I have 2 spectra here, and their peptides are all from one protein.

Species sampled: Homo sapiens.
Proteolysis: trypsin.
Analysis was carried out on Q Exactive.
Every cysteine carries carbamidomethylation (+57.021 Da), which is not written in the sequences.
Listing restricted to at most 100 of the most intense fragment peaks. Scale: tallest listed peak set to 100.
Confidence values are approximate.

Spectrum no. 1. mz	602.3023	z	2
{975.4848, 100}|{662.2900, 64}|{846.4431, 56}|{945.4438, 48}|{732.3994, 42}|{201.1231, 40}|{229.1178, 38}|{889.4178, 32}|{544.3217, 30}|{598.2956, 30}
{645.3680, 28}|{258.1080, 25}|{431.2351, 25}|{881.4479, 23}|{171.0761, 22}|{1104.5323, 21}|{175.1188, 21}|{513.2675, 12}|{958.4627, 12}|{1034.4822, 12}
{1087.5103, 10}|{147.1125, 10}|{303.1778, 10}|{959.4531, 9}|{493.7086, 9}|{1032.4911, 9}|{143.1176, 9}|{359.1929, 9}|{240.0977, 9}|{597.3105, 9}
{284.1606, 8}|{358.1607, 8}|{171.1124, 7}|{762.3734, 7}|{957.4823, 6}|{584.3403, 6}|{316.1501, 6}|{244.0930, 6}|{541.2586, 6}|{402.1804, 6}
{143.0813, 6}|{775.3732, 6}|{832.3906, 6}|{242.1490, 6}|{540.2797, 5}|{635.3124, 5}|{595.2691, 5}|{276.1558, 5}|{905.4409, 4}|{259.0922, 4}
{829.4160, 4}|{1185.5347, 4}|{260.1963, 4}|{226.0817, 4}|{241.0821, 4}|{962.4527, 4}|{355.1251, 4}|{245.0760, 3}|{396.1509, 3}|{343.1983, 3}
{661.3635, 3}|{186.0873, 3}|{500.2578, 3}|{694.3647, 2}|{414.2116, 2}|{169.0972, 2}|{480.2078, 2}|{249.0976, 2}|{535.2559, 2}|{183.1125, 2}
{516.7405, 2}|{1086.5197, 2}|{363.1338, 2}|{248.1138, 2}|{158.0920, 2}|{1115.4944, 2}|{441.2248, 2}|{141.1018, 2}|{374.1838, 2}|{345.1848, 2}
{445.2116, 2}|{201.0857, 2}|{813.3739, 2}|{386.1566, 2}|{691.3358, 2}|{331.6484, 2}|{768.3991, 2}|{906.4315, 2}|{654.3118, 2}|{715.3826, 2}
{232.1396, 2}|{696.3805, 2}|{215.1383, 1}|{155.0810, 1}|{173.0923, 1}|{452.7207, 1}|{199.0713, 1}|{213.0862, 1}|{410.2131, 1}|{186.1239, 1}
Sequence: VEENSTLQQR 0.99
Peak annotations: {"158.0920": "y1-NH3", "175.1188": "y1", "201.1231": "a2", "215.1383": "TL internal", "226.0817": "EN-H2O internal", "229.1178": "b2", "241.0821": "EE-H2O internal", "242.1490": "LQ internal", "244.0930": "EN internal", "259.0922": "EE internal", "303.1778": "y2", "343.1983": "TLQ internal", "358.1607": "b3", "414.2116": "y3-NH3", "431.2351": "y3", "544.3217": "y4", "645.3680": "y5", "732.3994": "y6", "829.4160": "y7-NH3", "846.4431": "y7", "957.4823": "y8-H2O", "958.4627": "y8-NH3", "975.4848": "y8", "1086.5197": "y9-H2O", "1087.5103": "y9-NH3", "1104.5323": "y9"}

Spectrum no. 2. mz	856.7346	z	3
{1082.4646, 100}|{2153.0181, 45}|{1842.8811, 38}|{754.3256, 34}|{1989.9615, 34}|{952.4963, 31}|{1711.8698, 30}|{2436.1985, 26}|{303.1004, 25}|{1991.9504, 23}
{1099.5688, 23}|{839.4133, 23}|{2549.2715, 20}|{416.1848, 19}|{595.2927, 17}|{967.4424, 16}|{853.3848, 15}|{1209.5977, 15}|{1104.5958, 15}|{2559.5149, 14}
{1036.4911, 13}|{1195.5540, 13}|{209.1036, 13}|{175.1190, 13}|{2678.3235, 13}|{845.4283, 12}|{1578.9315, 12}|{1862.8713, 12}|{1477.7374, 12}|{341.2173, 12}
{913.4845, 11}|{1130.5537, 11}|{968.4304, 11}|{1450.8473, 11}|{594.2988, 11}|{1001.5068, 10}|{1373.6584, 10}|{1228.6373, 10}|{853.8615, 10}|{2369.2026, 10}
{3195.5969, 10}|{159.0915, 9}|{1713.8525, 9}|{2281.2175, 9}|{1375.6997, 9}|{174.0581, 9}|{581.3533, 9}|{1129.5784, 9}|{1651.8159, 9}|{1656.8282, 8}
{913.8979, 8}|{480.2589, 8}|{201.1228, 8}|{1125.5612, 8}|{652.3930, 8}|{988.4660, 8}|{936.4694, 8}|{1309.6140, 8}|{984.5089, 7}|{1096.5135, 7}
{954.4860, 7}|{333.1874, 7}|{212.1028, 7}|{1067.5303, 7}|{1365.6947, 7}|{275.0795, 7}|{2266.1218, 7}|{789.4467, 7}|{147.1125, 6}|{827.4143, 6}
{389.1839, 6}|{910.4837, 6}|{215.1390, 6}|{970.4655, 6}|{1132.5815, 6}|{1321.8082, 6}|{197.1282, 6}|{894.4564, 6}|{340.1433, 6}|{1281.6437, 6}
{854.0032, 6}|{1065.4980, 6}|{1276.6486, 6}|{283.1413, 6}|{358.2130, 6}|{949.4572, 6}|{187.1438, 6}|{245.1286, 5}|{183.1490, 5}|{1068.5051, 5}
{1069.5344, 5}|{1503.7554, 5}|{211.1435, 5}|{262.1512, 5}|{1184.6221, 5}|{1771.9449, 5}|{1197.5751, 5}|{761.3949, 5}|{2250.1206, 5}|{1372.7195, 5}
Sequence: (+42.01)-MELYFGEYQHVQQEYGVHLR 0.98
Peak annotations: {"174.0581": "b1", "175.1190": "y1", "303.1004": "b2", "416.1848": "b3", "581.3533": "y5", "984.5089": "y8-NH3", "1001.5068": "y8", "1068.5051": "y17-NH3++", "1129.5784": "y9", "1228.6373": "y10", "1365.6947": "y11", "1656.8282": "y13", "1842.8811": "y15", "1989.9615": "y16", "2153.0181": "y17", "2266.1218": "y18"}
Probably co-isolated: KFSTMPFLFCNINNVCNFASR/3 at m/z 856.40, with y2 262.1512, y3 333.1874, y4 480.2589, y5 594.2988, b5 595.2927, y6 754.3256, b7 839.4133, b8 952.4963, y8 967.4424, b9 1099.5688

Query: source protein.
Cingulin-like protein 1 (CGNL1, Q0VF96).

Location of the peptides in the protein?
MELYFGEYQHVQQEYGVHLR (1-20), VEENSTLQQR (662-671).

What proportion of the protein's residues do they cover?
They cover 30 of 1302 residues (2%).